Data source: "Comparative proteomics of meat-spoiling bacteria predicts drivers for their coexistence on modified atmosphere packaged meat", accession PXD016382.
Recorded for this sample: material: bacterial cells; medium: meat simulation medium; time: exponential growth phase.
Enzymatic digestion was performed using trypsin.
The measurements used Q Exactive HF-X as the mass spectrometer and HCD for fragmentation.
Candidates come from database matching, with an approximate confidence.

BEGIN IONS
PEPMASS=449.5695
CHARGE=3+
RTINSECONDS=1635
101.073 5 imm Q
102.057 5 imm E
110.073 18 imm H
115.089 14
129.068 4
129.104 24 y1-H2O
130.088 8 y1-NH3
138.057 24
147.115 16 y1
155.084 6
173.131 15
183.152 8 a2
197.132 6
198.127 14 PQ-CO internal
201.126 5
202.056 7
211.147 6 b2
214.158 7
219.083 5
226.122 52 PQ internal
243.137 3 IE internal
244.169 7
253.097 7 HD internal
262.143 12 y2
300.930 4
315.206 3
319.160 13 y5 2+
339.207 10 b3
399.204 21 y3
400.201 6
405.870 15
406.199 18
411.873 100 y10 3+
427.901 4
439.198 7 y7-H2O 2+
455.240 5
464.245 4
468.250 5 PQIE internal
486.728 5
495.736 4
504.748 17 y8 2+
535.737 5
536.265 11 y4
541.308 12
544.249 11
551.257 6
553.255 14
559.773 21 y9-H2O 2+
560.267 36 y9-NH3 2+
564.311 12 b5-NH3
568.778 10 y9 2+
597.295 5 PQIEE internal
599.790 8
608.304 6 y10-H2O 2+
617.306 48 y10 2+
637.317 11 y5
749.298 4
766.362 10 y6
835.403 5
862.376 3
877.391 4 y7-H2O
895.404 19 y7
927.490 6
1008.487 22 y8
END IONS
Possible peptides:
1) IPQIEETHHDK - secure, 99%
Mods: none
Monoisotopic mass: 1345.6626 Da
Cleavages seen: 10 of 10
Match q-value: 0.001
Source protein: DNA translocase FtsK (MX635_07425, A0AAW8RF04)
Organism: Carnobacterium divergens
Neutral mass: 1345.687 Da
Termini: one end was not made by the enzyme
Order not shown by the fragments: none